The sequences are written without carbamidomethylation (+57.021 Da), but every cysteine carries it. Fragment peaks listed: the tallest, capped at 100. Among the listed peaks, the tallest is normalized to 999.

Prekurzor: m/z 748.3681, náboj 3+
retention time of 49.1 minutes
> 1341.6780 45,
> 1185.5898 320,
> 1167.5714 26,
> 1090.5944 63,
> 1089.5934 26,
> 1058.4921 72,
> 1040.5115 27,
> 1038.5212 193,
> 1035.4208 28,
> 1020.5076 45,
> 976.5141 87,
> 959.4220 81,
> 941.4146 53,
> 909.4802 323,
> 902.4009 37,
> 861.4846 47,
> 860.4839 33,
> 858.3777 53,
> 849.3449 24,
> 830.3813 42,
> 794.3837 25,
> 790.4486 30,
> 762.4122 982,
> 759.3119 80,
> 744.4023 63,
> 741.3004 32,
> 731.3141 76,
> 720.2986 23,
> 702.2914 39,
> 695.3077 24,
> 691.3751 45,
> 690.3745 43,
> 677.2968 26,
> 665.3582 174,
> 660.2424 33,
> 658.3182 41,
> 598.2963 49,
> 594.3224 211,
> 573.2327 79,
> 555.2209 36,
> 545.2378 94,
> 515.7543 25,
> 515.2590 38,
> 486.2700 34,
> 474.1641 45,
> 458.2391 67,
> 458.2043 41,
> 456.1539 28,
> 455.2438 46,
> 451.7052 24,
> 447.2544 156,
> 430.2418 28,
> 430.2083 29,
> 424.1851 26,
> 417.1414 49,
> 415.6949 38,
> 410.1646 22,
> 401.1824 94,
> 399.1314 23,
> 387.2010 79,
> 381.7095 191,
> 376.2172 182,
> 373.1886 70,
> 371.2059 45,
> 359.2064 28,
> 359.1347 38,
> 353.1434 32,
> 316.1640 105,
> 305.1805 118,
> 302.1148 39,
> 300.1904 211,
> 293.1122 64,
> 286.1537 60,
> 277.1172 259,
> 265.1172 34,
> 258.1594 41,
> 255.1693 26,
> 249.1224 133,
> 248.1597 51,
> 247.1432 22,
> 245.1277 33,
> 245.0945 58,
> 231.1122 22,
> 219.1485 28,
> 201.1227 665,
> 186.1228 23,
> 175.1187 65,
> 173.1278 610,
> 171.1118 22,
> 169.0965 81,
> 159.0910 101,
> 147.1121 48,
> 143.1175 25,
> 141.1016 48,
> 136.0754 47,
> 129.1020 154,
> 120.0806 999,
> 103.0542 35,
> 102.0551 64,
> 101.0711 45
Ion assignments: 102.0551 -> imm. E | 120.0806 -> imm. F | 129.1020 -> y1-H2O | 141.1016 -> int(PA-CO) | 147.1121 -> y1 | 159.0910 -> imm. W | 169.0965 -> int(PA) | 173.1278 -> a2 | 201.1227 -> b2 | 219.1485 -> int(VF-CO) | 245.0945 -> int(PM[Oxidation]) | 245.1277 -> int(FP) | 247.1432 -> int(VF) | 248.1597 -> y2 | 249.1224 -> int(FE-CO) | 258.1594 -> int(VW-CO) | 277.1172 -> int(FE) | 286.1537 -> int(VW) | 300.1904 -> b3 | 302.1148 -> int(WN[Deamidated]) | 305.1805 -> y3 | 316.1640 -> int(FPA) | 359.1347 -> int(WN[Deamidated]G) | 376.2172 -> y4 | 381.7095 -> y8(2+) | 387.2010 -> int(PAFA) | 401.1824 -> int(VWN[Deamidated]) | 417.1414 -> int(N[Deamidated]GPM[Oxidation]) | 424.1851 -> int(FEF) | 447.2544 -> y5 | 455.2438 -> y9(2+) | 458.2043 -> int(VWN[Deamidated]G) | 458.2391 -> int(PAFAA) | 486.2700 -> b4 | 515.2590 -> int(PAFAAG) | 594.3224 -> y6 | 658.3182 -> b6 | 665.3582 -> y7 | 677.2968 -> int(PM[Oxidation]GVFE) | 744.4023 -> y8-H2O | 762.4122 -> y8 | 902.4009 -> b8 | 909.4802 -> y9 | 941.4146 -> b9-H2O | 959.4220 -> b9 | 1020.5076 -> y10-H2O | 1038.5212 -> y10 | 1058.4921 -> b10 | 1167.5714 -> y11-H2O | 1185.5898 -> y11 | 1341.6780 -> y13
Best match: TVVWN[Deamidated]GPM[Oxidation]GVFEFPAFAAGTK - 0.75; TVVWN[Deamidated]GP[Oxidation]MGVFEFPAFAAGTK - 0.20
The peaks do not settle the modification site.
Precursor neutral mass: 2242.082 Da

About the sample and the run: The sample: organism: Homo sapiens; material: ancient dental calculus; protein fraction: insoluble (GuHCl). The proteins were cleaved with trypsin.